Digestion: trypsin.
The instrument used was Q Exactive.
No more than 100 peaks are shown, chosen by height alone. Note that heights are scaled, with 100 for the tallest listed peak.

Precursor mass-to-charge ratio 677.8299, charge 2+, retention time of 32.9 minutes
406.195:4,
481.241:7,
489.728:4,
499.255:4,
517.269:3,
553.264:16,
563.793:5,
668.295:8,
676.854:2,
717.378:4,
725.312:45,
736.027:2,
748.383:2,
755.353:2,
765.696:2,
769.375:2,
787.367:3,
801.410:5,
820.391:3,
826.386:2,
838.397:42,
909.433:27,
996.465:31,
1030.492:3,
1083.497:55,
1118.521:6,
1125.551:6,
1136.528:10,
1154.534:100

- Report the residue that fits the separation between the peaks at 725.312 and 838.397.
  Taking the difference yields 113.085, in agreement with leucine or isoleucine (L/I), residue mass 113.084.

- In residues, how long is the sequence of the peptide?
  14 amino acid residues.

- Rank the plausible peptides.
  SIASSAIGDFGDSK [near certain]

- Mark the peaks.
  406.195 y4, 489.728 y10-H2O^2, 499.255 b6-H2O, 553.264 y5, 668.295 y6, 725.312 y7, 820.391 y8-H2O, 838.397 y8, 909.433 y9, 996.465 y10, 1083.497 y11, 1136.528 y12-H2O, 1154.534 y12

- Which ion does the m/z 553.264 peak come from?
  mz=553.264; ion=y5; description=the last 5 residues (FGDSK), charge 1+

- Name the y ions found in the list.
  y4, y5, y6, y7, y8, y9, y10, y11 and y12.

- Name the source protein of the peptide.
  Ferredoxin--NADP reductase, leaf isozyme 1, chloroplastic (LFNR1, Q9FKW6), residues 142 to 155 (shared; other genes: 4).